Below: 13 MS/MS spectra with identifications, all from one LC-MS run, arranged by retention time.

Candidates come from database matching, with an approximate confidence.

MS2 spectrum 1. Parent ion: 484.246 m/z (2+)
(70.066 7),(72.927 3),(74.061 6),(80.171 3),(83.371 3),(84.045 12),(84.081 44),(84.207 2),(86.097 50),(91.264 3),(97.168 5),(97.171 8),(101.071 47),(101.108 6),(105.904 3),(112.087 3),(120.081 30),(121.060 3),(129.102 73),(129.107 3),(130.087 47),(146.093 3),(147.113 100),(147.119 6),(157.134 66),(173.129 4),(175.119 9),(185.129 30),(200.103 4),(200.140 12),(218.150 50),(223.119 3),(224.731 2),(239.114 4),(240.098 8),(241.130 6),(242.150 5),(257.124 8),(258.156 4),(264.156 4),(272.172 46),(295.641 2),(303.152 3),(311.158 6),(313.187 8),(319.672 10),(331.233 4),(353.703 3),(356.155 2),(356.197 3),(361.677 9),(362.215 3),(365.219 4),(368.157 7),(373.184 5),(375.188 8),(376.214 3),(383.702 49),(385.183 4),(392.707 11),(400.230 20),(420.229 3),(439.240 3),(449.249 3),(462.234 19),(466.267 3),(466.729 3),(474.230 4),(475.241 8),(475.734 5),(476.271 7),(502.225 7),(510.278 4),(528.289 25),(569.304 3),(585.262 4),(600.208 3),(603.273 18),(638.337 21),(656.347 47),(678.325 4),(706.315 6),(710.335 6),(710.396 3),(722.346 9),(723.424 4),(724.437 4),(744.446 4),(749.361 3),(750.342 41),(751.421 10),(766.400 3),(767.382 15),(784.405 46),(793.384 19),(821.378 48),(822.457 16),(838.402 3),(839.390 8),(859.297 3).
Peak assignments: 147.113 [y1 +K], 218.150 [y2 +A], 365.219 [y3 +F], 466.267 [y4 +T], 710.335 [y6 +DE], 258.156 [b2 +TR], 373.184 [b3 +D], 502.225 [b4 +E], 603.273 [b5 +T], 750.342 [b6 +F], 821.378 [b7 +A], 129.102 [y1-H2O], 130.087 [y1-NH3], 200.140 [y2-H2O], 241.130 [b2-NH3], 356.155 [b3-NH3], 585.262 [b5-H2O], 74.061 [a1], 474.230 [a4], 722.346 [a6], 793.384 [a7], 475.241 [prec-H2O++], 475.734 [prec-NH3++], 84.045 [immonium E-H2O], 84.081 [immonium K-NH3], 101.108 [immonium K], 112.087 [immonium R-NH3], 120.081 [immonium F]
ID: TRDETFAK 0.99
Probably mixed in: ALQQQQPR (2+, m/z 484.77): 175.119 [y1], 185.129 [b2], 272.172 [y2], 313.187 [b3], 400.230 [y3], 528.289 [y4], 569.304 [b5], 656.347 [y5], 784.405 [y6]

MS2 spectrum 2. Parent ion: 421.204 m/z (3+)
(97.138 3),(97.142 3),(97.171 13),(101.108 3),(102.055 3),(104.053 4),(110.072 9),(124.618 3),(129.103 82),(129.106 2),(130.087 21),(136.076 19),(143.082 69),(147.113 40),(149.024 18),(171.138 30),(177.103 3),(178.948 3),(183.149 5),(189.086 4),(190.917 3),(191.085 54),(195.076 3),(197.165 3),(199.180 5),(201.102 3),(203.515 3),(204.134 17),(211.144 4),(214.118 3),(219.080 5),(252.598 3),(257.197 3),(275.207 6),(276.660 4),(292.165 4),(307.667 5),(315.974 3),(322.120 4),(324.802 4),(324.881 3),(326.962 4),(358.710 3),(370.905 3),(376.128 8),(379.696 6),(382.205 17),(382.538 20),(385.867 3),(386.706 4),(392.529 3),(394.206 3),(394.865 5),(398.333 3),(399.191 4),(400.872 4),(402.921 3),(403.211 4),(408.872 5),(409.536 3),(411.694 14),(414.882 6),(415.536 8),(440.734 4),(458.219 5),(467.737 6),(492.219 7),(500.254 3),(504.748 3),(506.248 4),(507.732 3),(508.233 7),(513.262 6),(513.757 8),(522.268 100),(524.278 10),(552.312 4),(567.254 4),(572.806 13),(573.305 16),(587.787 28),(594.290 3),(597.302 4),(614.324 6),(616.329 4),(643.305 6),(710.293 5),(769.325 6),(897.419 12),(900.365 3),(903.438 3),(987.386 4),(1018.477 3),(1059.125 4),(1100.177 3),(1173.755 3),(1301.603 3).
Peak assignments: 147.113 [y1 +K], 275.207 [y2 +K], 552.312 [y4 +NY], 276.660 [y4++], 440.734 [y7++ +RGD], 522.268 [y8++ +Y], 587.787 [y9++ +M], 219.080 [b2 +SM], 710.293 [b6], 987.386 [b8 +NY], 129.103 [y1-H2O], 130.087 [y1-NH3], 257.197 [y2-H2O], 513.262 [y8-H2O++], 513.757 [y8-NH3++], 191.085 [a2], 492.219 [YRGD internal], 508.233 [MYRG internal], 101.108 [immonium K], 104.053 [immonium M], 136.076 [immonium Y]
ID: SMYRGDNYKK 0.99

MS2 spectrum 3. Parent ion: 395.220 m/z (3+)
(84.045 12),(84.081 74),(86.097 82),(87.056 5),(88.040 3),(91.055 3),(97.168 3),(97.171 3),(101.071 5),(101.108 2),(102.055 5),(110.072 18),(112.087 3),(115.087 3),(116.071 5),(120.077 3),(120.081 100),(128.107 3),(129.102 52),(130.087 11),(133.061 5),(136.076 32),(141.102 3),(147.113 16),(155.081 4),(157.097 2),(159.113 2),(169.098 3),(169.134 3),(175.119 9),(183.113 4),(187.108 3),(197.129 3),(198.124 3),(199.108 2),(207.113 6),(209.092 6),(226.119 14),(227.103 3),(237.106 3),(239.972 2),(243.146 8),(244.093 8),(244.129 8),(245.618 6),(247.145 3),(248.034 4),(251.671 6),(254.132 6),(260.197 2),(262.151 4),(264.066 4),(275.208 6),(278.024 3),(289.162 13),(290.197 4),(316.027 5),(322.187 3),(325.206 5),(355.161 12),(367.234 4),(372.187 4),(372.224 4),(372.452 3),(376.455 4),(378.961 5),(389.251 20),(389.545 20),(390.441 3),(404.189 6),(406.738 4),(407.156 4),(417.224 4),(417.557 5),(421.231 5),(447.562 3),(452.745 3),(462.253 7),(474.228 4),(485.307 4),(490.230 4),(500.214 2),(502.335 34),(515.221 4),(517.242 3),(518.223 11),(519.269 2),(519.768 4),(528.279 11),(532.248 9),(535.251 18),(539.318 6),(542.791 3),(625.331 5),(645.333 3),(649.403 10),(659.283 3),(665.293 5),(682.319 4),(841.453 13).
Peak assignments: 147.113 [y1 +K], 275.208 [y2 +K], 389.251 [y3 +N], 502.335 [y4 +L], 251.671 [y4++], 649.403 [y5 +F], 325.206 [y5++], 406.738 [y6++ +Y], 528.279 [y8++ +DQ], 244.129 [b2 +KD], 372.187 [b3 +Q], 535.251 [b4 +Y], 682.319 [b5 +F], 519.269 [b8++ +LNK], 129.102 [y1-H2O], 130.087 [y1-NH3], 372.224 [y3-NH3], 485.307 [y4-NH3], 462.253 [y7-NH3++], 519.768 [y8-NH3++], 226.119 [b2-H2O], 227.103 [b2-NH3], 355.161 [b3-NH3], 517.242 [b4-H2O], 518.223 [b4-NH3], 665.293 [b5-NH3], 101.108 [a1], 389.545 [prec-NH3+++], 243.146 [NK internal], 244.093 [DQ internal], 407.156 [DQY internal], 84.045 [immonium Q-NH3], 84.081 [immonium K-NH3], 86.097 [immonium L/I], 87.056 [immonium N], 88.040 [immonium D], 101.071 [immonium Q], 120.081 [immonium F], 136.076 [immonium Y]
ID: KDQYFLNKK 0.99

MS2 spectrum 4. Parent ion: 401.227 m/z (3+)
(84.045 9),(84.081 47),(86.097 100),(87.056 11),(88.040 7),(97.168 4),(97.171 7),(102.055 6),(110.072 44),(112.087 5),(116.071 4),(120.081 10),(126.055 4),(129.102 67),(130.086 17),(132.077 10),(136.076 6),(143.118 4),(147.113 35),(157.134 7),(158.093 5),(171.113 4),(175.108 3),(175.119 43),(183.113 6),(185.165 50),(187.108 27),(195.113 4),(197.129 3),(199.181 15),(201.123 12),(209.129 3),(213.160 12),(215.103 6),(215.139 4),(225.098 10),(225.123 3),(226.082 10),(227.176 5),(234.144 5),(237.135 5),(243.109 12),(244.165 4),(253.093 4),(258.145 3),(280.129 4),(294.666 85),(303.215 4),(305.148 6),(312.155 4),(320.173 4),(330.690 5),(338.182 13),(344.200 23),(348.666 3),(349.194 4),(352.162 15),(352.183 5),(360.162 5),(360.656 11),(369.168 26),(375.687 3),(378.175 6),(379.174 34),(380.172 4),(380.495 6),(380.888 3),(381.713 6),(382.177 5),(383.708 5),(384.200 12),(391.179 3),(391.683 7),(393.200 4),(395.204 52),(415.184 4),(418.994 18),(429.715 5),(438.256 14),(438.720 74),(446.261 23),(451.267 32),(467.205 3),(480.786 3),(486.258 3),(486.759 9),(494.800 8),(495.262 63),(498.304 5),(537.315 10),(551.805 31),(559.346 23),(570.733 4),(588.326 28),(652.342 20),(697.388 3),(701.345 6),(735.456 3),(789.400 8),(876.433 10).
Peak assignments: 175.119 [y1 +R], 303.215 [y2 +K], 537.315 [y4 +AY], 652.342 [y5 +D], 789.400 [y6 +H], 395.204 [y6++], 876.433 [y7 +S], 438.720 [y7++], 495.262 [y8++ +I], 551.805 [y9++ +L], 213.160 [b2 +VL], 158.093 [y1-NH3], 429.715 [y7-H2O++], 486.258 [y8-H2O++], 185.165 [a2], 320.173 [ISH-H2O internal], 338.182 [ISH internal], 451.267 [LISH internal], 84.081 [immonium K-NH3], 86.097 [immonium L/I], 88.040 [immonium D], 110.072 [immonium H], 112.087 [immonium R-NH3], 136.076 [immonium Y]
ID: VLISHDAYKR 0.99

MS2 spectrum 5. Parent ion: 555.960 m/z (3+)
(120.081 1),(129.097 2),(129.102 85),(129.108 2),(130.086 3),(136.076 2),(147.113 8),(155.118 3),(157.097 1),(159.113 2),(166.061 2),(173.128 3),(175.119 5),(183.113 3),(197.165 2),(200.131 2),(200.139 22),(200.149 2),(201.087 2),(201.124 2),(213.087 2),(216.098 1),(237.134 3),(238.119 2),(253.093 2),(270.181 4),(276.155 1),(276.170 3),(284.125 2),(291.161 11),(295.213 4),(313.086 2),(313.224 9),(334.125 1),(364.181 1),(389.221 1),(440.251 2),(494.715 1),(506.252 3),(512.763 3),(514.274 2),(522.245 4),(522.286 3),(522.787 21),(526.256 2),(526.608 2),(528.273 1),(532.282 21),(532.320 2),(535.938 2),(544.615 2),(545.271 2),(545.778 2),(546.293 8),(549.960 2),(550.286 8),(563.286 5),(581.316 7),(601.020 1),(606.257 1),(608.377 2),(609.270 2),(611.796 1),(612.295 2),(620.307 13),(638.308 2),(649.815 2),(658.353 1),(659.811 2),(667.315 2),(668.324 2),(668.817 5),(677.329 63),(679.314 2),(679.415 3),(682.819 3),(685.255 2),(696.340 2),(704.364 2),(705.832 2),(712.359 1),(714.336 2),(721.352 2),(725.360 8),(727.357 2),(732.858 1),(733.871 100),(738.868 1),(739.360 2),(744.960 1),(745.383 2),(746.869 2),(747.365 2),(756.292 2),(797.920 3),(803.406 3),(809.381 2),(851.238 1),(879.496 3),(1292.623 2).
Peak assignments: 175.119 [y1 +R], 581.316 [y4 +YSR], 291.161 [y4++], 696.340 [y5 +D], 512.763 [y8++ +TNL], 563.286 [y9++ +T], 620.307 [y10++ +N], 677.329 [y11++ +N], 733.871 [y12++ +I], 797.920 [y13++ +K], 532.282 [y13+++], 200.139 [b2 +AK], 313.224 [b3 +I], 668.324 [b12++], 679.314 [y5-NH3], 611.796 [y10-NH3++], 668.817 [y11-NH3++], 725.360 [y12-NH3++], 183.113 [b2-NH3], 295.213 [b3-H2O], 549.960 [prec-H2O+++], 550.286 [prec-NH3+++], 216.098 [NT internal], 136.076 [immonium Y], 612.295 [y10-NH3++ isotope]
ID: AKINNTTNLDYSRR 0.99

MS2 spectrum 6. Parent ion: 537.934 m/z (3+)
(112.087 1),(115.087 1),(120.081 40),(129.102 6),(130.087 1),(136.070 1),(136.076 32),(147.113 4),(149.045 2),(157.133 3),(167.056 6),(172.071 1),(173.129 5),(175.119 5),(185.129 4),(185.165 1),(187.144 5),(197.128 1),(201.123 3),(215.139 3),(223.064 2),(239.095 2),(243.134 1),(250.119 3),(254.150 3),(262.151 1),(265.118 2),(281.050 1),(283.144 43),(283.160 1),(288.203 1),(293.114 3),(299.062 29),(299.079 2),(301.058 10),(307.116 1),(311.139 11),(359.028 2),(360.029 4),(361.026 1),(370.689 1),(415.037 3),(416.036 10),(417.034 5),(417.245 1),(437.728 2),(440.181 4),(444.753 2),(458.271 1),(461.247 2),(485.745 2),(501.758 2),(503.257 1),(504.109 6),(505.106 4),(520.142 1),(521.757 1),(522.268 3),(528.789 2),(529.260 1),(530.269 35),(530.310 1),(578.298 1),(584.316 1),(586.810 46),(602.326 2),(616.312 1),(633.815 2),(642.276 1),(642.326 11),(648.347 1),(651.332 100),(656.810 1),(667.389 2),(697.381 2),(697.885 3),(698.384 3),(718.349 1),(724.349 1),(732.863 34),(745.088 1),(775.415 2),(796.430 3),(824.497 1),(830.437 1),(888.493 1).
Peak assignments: 175.119 [y1 +R], 262.151 [y2 +S], 461.247 [y4 +AQ], 718.349 [y6 +EQ], 437.728 [y7++ +R], 501.758 [y8++ +Q], 530.269 [y9++ +G], 586.810 [y10++ +L], 651.332 [y11++ +E], 732.863 [y12++ +Y], 311.139 [b2 +FY], 440.181 [b3 +E], 521.757 [y9-NH3++], 578.298 [y10-NH3++], 642.326 [y11-H2O++], 724.349 [y12-NH3++], 283.144 [a2], 215.139 [EL-CO internal], 243.134 [EL internal], 265.118 [YE-CO internal], 293.114 [YE internal], 112.087 [immonium R-NH3], 120.081 [immonium F], 136.076 [immonium Y]
ID: FYELGQREQAQSR 0.99

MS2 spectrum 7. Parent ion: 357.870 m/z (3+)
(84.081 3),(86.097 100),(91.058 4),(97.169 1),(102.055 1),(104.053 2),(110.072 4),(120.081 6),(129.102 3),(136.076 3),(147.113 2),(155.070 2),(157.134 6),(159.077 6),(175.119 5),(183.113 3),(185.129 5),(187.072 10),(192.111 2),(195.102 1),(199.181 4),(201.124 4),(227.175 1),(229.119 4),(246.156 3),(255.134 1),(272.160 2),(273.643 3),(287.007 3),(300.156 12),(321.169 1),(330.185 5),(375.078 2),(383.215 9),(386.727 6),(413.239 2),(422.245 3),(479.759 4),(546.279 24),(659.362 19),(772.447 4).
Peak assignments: 175.119 [y1 +R], 246.156 [y2 +A], 383.215 [y3 +H], 192.111 [y3++], 546.279 [y4 +Y], 273.643 [y4++], 659.362 [y5 +I], 330.185 [y5++], 772.447 [y6 +L], 386.727 [y6++], 422.245 [y7++ +A], 479.759 [y8++ +D], 229.119 [b2 +ID], 300.156 [b3 +A], 413.239 [b4 +L], 201.124 [a2], 272.160 [a3], 157.134 [AL-CO internal], 159.077 [DA-CO internal], 185.129 [AL internal], 187.072 [DA internal], 199.181 [LI-CO internal], 227.175 [LI internal], 86.097 [immonium L/I], 110.072 [immonium H], 136.076 [immonium Y]
ID: IDALIYHAR 0.99

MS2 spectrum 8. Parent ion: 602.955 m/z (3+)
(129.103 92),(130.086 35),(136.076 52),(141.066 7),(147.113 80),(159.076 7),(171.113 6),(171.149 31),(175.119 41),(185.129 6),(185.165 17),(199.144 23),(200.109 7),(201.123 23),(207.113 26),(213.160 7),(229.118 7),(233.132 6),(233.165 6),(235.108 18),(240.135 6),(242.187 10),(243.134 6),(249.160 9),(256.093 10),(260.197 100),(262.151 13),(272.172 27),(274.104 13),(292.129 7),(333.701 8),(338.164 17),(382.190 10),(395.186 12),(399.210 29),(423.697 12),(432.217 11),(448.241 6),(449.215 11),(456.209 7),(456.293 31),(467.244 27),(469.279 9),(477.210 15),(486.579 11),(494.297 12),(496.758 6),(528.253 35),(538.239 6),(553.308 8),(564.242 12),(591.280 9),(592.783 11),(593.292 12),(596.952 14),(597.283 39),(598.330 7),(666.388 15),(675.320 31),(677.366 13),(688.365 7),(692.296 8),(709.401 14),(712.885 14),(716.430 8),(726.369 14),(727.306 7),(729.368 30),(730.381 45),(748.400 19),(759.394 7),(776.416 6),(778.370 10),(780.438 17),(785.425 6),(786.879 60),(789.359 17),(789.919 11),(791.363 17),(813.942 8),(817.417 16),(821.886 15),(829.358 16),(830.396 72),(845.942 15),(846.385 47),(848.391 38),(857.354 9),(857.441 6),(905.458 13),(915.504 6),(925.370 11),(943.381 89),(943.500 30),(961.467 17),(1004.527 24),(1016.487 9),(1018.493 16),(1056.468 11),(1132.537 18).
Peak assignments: 175.119 [y1 +R], 262.151 [y2 +S], 399.210 [y3 +H], 200.109 [y3++], 528.253 [y4 +E], 675.320 [y5 +F], 338.164 [y5++], 789.359 [y6 +N], 395.186 [y6++], 846.385 [y7 +G], 423.697 [y7++], 1016.487 [y9 +GL], 729.368 [y13++], 486.579 [y13+++], 786.879 [y14++ +D], 830.396 [y15++ +S], 235.108 [b2 +FS], 692.296 [b6], 791.363 [b7 +V], 848.391 [b8 +G], 961.467 [b9 +L], 1018.493 [b10 +G], 1132.537 [b11 +N], 829.358 [y7-NH3], 778.370 [y14-NH3++], 821.886 [y15-NH3++], 207.113 [a2], 596.952 [prec-H2O+++], 597.283 [prec-NH3+++]
ID: FSDGREVGLGNFEHSR 0.99
Probably mixed in: RQPVIDAYIK (2+, m/z 601.85): 147.113 [y1], 260.197 [y2], 494.297 [y4], 709.401 [b6], 780.438 [b7], 943.500 [b8]

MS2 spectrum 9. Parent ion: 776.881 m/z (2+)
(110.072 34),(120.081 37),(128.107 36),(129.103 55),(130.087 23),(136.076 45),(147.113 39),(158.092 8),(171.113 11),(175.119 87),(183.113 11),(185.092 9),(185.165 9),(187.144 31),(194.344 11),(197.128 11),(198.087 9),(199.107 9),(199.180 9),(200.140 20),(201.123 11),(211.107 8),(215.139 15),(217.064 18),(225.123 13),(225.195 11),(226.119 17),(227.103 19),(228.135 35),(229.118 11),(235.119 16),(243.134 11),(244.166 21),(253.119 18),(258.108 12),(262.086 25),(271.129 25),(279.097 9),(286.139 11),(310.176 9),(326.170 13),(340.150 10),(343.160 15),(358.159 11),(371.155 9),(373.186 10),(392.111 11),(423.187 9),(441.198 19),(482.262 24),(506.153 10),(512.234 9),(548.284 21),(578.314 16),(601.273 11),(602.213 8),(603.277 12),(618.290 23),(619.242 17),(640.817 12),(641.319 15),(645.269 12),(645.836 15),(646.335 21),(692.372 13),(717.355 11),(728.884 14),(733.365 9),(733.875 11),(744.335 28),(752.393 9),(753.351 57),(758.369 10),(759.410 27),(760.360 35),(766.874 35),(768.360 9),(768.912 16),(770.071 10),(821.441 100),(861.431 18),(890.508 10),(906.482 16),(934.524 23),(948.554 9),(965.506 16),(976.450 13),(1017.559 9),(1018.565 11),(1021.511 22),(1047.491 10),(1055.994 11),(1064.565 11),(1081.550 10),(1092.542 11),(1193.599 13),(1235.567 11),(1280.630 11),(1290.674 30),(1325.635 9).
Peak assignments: 147.113 [y1 +K], 310.176 [y2 +Y], 482.262 [y4 +TA], 821.441 [y7 +PEI], 934.524 [y8 +I], 1081.550 [y9 +M(+15.99)], 1325.635 [y11 +DE], 228.135 [b2 +LN], 343.160 [b3 +D], 619.242 [b5 +EM(+15.99)], 129.103 [y1-H2O], 130.087 [y1-NH3], 578.314 [y5-NH3], 1017.559 [y9-CH4SO], 211.107 [b2-NH3], 602.213 [b5-NH3], 200.140 [a2], 768.360 [prec-NH3++], 392.111 [DEM(+15.99) internal], 506.153 [NDEM(+15.99) internal], 136.076 [immonium Y], 1018.565 [y9-CH4SO isotope]
ID: LNDEM(+15.99)IPEITAYK 0.99

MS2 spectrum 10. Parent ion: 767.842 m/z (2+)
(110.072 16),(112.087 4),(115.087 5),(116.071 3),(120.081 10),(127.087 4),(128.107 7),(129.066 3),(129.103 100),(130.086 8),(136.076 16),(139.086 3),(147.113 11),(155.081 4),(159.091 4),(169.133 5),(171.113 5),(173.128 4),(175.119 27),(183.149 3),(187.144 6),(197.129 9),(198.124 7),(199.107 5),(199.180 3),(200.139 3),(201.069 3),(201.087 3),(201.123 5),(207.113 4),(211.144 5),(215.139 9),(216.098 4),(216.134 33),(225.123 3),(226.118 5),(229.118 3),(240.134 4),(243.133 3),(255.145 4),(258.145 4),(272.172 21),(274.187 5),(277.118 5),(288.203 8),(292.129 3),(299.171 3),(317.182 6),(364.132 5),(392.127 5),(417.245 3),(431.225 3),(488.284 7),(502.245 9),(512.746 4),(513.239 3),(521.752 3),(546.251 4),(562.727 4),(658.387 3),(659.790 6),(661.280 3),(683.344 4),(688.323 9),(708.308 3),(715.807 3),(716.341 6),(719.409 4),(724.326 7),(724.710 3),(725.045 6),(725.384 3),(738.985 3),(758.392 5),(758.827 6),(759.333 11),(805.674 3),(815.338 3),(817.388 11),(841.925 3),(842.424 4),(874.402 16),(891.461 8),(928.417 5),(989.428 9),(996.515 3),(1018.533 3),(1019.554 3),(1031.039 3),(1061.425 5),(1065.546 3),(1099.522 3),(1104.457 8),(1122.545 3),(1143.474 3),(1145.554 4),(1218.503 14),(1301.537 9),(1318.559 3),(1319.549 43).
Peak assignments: 175.119 [y1 +R], 274.187 [y2 +V], 502.245 [y3 +C(+125.05)], 688.323 [y4 +W], 874.402 [y5 +W], 989.428 [y6 +D], 1104.457 [y7 +D], 1218.503 [y8 +N], 1319.549 [y9 +T], 724.326 [y10++ +K], 216.134 [b2 +SK], 317.182 [b3 +T], 431.225 [b4 +N], 546.251 [b5 +D], 661.280 [b6 +D], 1301.537 [y9-H2O], 715.807 [y10-NH3++], 198.124 [b2-H2O], 199.107 [b2-NH3], 299.171 [b3-H2O], 759.333 [prec-NH3++], 112.087 [immonium R-NH3], 159.091 [immonium W]
ID: SKTNDDWWC(+125.05)VR 0.99

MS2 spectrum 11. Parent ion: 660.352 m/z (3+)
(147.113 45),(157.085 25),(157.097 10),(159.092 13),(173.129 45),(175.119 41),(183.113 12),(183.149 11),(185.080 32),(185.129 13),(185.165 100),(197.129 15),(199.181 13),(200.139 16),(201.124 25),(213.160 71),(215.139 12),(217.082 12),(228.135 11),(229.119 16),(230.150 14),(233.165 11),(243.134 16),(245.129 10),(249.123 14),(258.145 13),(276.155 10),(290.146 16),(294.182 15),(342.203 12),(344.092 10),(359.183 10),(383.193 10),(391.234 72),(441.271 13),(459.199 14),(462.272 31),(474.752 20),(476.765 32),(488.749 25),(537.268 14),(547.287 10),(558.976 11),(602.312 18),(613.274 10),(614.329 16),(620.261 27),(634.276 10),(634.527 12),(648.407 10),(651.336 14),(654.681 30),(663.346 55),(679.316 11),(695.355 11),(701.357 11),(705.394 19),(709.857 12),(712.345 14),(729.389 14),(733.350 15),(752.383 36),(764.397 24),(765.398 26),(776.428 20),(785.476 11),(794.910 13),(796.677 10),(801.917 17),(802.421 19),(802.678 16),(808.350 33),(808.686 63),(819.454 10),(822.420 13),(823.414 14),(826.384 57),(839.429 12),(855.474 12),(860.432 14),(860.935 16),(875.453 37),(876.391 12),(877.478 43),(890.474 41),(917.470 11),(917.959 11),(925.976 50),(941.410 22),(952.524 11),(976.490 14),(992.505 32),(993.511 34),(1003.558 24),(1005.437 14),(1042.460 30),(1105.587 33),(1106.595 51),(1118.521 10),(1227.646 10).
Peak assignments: 147.113 [y1 +K], 294.182 [y2 +F], 391.234 [y3 +P], 462.272 [y4 +A], 705.394 [y7 +SGV], 776.428 [y8 +A], 890.474 [y9 +N], 1003.558 [y10 +L], 1227.646 [y12 +SH], 614.329 [y12++], 801.917 [y15++ +VFE], 875.453 [y16++ +F], 925.976 [y17++ +T], 230.150 [b2 +KT], 839.429 [b7], 976.490 [b8 +H], 488.749 [b8++], 602.312 [b10++ +LN], 709.857 [b13++ +ASG], 794.910 [b15++ +VA], 917.470 [y17-NH3++], 654.681 [prec-NH3+++], 228.135 [GVA internal], 802.421 [y15++ isotope]
ID: KTFVFESHLNASGVAPFK 0.99
Probably mixed in: VILDLTPNYAAK (2+, m/z 659.37): 213.160 [b2], 441.271 [b4], 663.346 [y6], 764.397 [y7], 877.478 [y8], 992.505 [y9], 1105.587 [y10]

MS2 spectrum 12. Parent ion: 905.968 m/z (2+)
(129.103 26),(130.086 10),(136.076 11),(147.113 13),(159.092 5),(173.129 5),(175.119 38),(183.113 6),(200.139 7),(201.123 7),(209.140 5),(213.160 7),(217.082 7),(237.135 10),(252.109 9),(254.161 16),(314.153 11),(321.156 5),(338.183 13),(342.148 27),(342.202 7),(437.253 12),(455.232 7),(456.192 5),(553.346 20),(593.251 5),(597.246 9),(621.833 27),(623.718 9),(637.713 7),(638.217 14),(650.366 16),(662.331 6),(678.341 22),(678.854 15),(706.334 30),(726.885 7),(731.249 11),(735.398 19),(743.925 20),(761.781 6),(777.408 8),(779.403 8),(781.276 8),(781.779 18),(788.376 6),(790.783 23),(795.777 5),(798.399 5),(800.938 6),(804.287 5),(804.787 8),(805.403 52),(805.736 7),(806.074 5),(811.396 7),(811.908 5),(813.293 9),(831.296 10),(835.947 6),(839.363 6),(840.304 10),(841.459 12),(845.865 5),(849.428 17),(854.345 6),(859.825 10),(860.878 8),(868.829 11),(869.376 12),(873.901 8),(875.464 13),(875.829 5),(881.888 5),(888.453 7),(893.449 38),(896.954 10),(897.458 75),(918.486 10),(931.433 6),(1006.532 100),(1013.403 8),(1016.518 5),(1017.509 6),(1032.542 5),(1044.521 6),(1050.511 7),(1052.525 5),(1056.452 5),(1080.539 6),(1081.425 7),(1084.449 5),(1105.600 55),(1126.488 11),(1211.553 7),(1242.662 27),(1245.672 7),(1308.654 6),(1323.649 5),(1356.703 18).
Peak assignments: 175.119 [y1 +R], 338.183 [y2 +Y], 437.253 [y3 +V], 650.366 [y5 +NV], 779.403 [y6 +E], 893.449 [y7 +N], 1006.532 [y8 +L], 1105.600 [y9 +V], 1242.662 [y10 +H], 621.833 [y10++], 1356.703 [y11 +N], 678.854 [y11++], 735.398 [y12++ +L], 849.428 [y13++ +C(+125.05)], 342.148 [b2 +IC(+125.05)], 455.232 [b3 +L], 706.334 [b5 +NH], 805.403 [b6 +V], 918.486 [b7 +L], 321.156 [y2-NH3], 726.885 [y12-NH3++], 788.376 [b6-NH3], 314.153 [a2], 678.341 [a5], 777.408 [a6], 896.954 [prec-H2O++], 897.458 [prec-NH3++], 209.140 [HV-CO internal], 213.160 [VL internal], 237.135 [HV internal], 252.109 [NH internal], 456.192 [C(+125.05)LN internal], 593.251 [C(+125.05)LNH internal], 136.076 [immonium Y]
ID: IC(+125.05)LNHVLNENVVYR 0.99

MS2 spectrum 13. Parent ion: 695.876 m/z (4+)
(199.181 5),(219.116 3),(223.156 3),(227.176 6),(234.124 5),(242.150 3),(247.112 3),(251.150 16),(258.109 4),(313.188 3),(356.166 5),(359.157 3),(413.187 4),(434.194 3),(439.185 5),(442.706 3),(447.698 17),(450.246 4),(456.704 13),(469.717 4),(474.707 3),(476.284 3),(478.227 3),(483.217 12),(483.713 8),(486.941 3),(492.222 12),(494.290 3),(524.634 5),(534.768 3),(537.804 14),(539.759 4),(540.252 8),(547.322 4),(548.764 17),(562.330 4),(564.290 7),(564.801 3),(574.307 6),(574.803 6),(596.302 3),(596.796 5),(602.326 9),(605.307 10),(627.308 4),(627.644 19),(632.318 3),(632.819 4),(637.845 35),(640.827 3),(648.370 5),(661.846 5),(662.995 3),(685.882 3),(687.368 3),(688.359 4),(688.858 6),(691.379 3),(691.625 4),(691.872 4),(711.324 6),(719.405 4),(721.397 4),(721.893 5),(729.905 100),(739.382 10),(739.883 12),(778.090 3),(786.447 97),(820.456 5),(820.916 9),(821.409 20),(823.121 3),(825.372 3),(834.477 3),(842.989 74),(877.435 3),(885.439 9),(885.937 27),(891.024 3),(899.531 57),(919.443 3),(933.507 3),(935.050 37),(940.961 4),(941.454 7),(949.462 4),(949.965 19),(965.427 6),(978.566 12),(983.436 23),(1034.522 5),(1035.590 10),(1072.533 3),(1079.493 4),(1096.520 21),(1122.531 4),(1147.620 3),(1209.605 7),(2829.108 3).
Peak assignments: 494.290 [y8++], 537.804 [y9++ +S], 602.326 [y10++ +E], 637.845 [y11++ +A], 729.905 [y13++ +AL], 486.941 [y13+++], 786.447 [y14++ +L], 524.634 [y14+++], 842.989 [y15++ +L], 562.330 [y15+++], 899.531 [y16++ +L], 935.050 [y17++ +A], 978.566 [y18++ +S], 1035.590 [y19++ +N], 251.150 [b2 +IH], 450.246 [b5 +GAA], 564.290 [b6 +N], 711.324 [b7 +M(+15.99)], 356.166 [b7++], 825.372 [b8 +N], 413.187 [b8++], 456.704 [b9++ +S], 983.436 [b10 +A], 492.222 [b10++], 1096.520 [b11 +L], 548.764 [b11++], 1209.605 [b12 +L], 605.307 [b12++], 661.846 [b13++ +L], 721.397 [y13-NH3++], 834.477 [y15-NH3++], 891.024 [y16-NH3++], 447.698 [b9-H2O++], 919.443 [b10-CH4SO], 965.427 [b10-H2O], 483.217 [b10-H2O++], 483.713 [b10-NH3++], 1079.493 [b11-NH3], 539.759 [b11-H2O++], 540.252 [b11-NH3++], 596.302 [b12-H2O++], 596.796 [b12-NH3++], 688.359 [b14-H2O++], 688.858 [b14-NH3++], 223.156 [a2], 691.379 [prec-H2O++++], 691.625 [prec-NH3++++], 199.181 [LL-CO internal], 227.176 [LL internal], 242.150 [QL internal], 359.157 [ETQ internal], 691.872 [prec-NH3++++ isotope], 721.893 [y13-NH3++ isotope]
ID: IHGAANM(+15.99)NSALLLALAESGKETQLRR 0.99

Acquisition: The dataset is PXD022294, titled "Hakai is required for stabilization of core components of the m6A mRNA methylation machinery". The sample under study is from Drosophila melanogaster. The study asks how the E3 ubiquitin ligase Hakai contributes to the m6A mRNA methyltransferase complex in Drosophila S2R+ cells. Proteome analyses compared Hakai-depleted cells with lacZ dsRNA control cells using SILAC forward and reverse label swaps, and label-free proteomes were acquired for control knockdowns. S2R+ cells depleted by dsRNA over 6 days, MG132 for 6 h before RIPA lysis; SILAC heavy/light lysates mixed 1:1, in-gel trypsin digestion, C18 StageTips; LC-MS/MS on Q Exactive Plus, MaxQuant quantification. Sample details: strain: S2R+; material: cells; genotype: control knockdown (lacZ dsRNA). Protease for the digest: trypsin. For these measurements the instrument was Q Exactive Plus and fragmentation was done by HCD.